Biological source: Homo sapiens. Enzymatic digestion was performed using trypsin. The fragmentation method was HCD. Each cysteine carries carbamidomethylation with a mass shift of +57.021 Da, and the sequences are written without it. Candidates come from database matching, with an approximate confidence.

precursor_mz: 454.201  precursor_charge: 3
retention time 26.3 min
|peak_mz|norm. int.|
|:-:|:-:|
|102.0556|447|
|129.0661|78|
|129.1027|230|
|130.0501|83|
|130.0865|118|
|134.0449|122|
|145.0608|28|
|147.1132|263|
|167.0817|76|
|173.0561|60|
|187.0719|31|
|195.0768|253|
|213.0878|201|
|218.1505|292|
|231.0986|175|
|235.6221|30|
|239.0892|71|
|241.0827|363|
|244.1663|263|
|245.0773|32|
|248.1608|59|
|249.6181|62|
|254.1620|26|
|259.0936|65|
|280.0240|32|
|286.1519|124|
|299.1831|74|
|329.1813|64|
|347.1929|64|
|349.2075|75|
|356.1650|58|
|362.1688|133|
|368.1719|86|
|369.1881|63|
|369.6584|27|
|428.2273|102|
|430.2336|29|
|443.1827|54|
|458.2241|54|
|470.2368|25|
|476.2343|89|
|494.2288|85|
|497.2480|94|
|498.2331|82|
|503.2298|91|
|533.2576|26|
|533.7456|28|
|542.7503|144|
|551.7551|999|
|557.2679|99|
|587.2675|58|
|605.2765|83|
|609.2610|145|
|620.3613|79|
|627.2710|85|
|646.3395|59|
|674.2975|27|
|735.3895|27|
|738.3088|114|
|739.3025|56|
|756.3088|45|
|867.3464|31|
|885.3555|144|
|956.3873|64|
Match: EEPRDEEEEAK, 0.99
Chemical formula: C54H85N15O26
Calculated mass: 1359.5790 Da
Share of listed intensity explained: 64%
Backbone bonds with an ion: 8 of 10
Measured neutral mass: 1359.581 Da
Order taken from the database: R4-D5
Peak identities:
102.0556,a1
129.1027,y1-H2O
130.0865,y1-NH3
147.1132,y1
218.1505,y2
231.0986,a2
241.0827,b2-H2O
245.0773,internal-DE
254.1620,internal-PR
259.0936,b2
329.1813,y3-H2O
347.1929,y3
368.1719,y9 3+
369.1881,internal-PRD
369.6584,b6-H2O 2+
443.1827,b7 2+
458.2241,y4-H2O
476.2343,y4
494.2288,b4-H2O
498.2331,internal-EPRD
503.2298,y8 2+
542.7503,y9-H2O 2+
551.7551,y9 2+
587.2675,y5-H2O
605.2765,y5
609.2610,b5-H2O
627.2710,b5
738.3088,b6-H2O
756.3088,b6
867.3464,b7-H2O
885.3555,b7